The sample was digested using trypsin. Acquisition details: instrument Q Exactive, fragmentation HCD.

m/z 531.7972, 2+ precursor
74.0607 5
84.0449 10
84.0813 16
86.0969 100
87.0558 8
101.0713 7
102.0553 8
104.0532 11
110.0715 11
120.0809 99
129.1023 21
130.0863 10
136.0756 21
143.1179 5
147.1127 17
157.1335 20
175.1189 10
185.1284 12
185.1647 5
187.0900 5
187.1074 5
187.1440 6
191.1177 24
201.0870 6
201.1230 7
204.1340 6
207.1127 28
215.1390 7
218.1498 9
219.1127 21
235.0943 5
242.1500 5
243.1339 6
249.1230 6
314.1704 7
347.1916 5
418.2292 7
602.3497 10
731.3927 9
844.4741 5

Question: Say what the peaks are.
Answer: immonium E-H2O = 84.04 | immonium K-NH3 = 84.08 | immonium L/I = 86.10 | immonium E = 102.06 | immonium F = 120.08 | y1-H2O = 129.10 | y1-NH3 = 130.09 | y1 = 147.11 | int AL-CO = 157.13 | int AL = 185.13 | a2 = 191.12 | int EA = 201.09 | y2-NH3 = 201.12 | int LE-CO = 215.14 | y2 = 218.15 | b2 = 219.11 | int LE = 243.13 | int ALE = 314.17 | y3 = 347.19 | y4 = 418.23 | y6 = 602.35 | y7 = 731.39 | y8 = 844.47

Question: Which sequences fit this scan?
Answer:
1) FALEAIAEAK, 99%

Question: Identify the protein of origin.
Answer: Peptide ABC transporter substrate-binding protein (DW654_13405, A0A3R6D506, Roseburia inulinivorans), residues 87 to 96; it is shared, with other genes numbering 3.

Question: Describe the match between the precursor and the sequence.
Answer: The theoretical m/z is 531.7951, which gives an error of +3.9 ppm.